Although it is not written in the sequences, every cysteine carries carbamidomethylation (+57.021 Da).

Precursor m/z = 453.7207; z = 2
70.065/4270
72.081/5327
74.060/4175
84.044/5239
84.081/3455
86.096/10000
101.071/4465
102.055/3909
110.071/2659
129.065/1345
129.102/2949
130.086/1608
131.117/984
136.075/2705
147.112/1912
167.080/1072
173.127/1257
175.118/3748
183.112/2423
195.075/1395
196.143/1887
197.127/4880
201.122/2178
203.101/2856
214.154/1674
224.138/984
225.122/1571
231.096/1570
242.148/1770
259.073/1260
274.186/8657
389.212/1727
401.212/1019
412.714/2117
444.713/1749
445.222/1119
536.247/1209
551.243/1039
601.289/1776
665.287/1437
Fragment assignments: 175.118 is y1 +R | 274.186 is y2 +V | 389.212 is y3 +D | 536.247 is y4 +M[+15.9949] | 665.287 is y5 +E | 242.148 is b2 +QL | 601.289 is y5-CH4SO | 224.138 is b2-H2O | 225.122 is b2-NH3 | 101.071 is a1 | 214.154 is a2 | 444.713 is p-H2O^2 | 72.081 is imm(V) | 84.044 is imm(E-H2O) | 86.096 is imm(L/I) | 102.055 is imm(E)
What it could be: {"QLEM[+15.9949]DVR": 0.99}
Theoretical neutral mass: 905.4277 Da
Mass error: -0.9 ppm
Share of listed intensity explained: 51%
Bond coverage: 5 of 6
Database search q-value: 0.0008
Source protein: Envoplakin-like (LOC115575925, A0A671TZM8)
Position in protein: 1083-1089
Observed mass: 905.427 Da
Residues whose order the peaks leave open: Q1-L2

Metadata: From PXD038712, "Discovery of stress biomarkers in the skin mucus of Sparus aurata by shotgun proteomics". This one is from Sparus aurata. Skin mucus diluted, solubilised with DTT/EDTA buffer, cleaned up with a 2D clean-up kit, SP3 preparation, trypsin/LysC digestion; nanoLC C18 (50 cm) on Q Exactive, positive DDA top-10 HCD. Experimental condition: material: skin mucus; treatment: hypoxia. Protein cleavage by trypsin. The measurements were made on Q Exactive.